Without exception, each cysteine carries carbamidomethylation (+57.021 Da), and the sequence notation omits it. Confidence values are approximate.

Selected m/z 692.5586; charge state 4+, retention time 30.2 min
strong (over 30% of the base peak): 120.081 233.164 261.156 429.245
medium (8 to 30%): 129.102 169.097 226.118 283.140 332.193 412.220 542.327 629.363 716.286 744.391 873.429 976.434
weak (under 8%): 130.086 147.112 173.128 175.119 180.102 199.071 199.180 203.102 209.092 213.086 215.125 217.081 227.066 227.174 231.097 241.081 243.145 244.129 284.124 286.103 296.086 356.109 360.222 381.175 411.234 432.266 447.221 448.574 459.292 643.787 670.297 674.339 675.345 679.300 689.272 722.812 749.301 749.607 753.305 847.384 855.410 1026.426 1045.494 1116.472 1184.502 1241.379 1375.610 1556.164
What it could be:
- FLADEDREPGSSASSDTEEDSLPANK, good
Modified residues: none
Error: -1.8 ppm
Cleavages seen: 12 of 25
Order not shown by the fragments: F1-L2, E5-R7, P9-A13, S14-E18, P23-N25
Peak identities: 429.245 (y4), 120.081 (imm(F)), 261.156 (b2), 233.164 (a2), 744.391 (y7), 283.140 (int. PAN), 129.102 (y1-18), 629.363 (y6), 976.434 (b8), 332.193 (b3), 412.220 (y4-17), 169.097 (int. PA), 873.429 (y8), 542.327 (y5), 284.124 (int. EPG), 147.112 (y1), 855.410 (y8-18), 244.129 (y2-17), 217.081 (int. DT), 213.086 (int. TE-18), 199.071 (int. DT-18), 847.384 (b7), 231.097 (int. TE), 411.234 (y4-18), 243.145 (b2-18), 722.812 (b14-18^2), 1375.610 (b13), 447.221 (b4), 203.102 (int. TE-28), 679.300 (b13-18^2), 215.125 (y4^2), 130.086 (y1-17), 643.787 (b12-18^2)

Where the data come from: The sample comes from Homo sapiens. Digestion protease: trypsin. Spectra were acquired by HCD fragmentation.